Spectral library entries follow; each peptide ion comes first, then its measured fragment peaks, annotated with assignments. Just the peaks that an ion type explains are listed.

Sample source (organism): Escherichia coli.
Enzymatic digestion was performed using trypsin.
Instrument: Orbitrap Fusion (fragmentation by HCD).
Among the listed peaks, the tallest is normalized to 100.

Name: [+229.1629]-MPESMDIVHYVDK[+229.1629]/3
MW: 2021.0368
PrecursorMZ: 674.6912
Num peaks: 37
110.07 57 imm H
136.08 5 imm Y
209.14 4 int VH-CO
227.10 4 int PE
237.13 7 int VH
247.07 5 int MD
273.13 16 int HY-CO
301.13 16 int HY
314.13 3 int PES
333.22 12 a1
334.11 7 int SMD
350.22 3 int IVH
361.22 30 b1
376.28 55 y1
400.20 5 int VHY
436.75 3 y5-H2O++
445.75 27 y5++
491.31 35 y2
515.22 2 int HYVD
560.20 13 int PESMD
587.31 14 b3
590.38 64 y3
635.31 8 b9++
635.82 9 b9++ isotope
656.33 5 b4-H2O
753.44 69 y4
777.39 2 a5
805.38 6 b5
831.43 3 y12++
890.50 28 y5
920.41 100 b6
989.57 5 y6
1005.50 3 a7
1033.49 42 b7
1104.57 5 a8
1132.56 35 b8
1133.56 37 b8 isotope
How sure: 99%

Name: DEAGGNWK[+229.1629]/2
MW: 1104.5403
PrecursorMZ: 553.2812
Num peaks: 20
159.09 10 imm W
172.07 4 int GN
186.09 3 int AGG
217.08 68 a2
229.09 6 int GGN
245.08 83 b2
298.10 4 b3-H2O
300.13 5 int AGGN
316.11 9 b3
376.28 100 y1
387.21 4 y5-NH3++
422.73 4 y6-NH3++
562.36 46 y2
659.38 5 y3-NH3
676.40 11 y3
716.40 4 y4-NH3
733.43 12 y4
773.42 5 y5-NH3
790.45 20 y5
861.48 6 y6
How sure: 99%

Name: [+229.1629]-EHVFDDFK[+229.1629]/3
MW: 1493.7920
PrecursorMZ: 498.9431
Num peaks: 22
110.07 7 imm H
120.08 25 imm F
248.64 24 b2++
298.18 8 b3++
331.22 5 a1
359.22 31 b1
376.28 30 y1
429.22 4 b5++
468.28 18 a2
486.74 4 b6++
496.28 100 b2
523.35 32 y2
567.35 6 a3
595.35 16 b3
620.37 1 y3-H2O
638.38 20 y3
735.39 2 y4-H2O
753.40 24 y4
857.44 1 b5
882.46 2 y5-H2O
900.47 14 y5
972.47 2 b6
How sure: 99%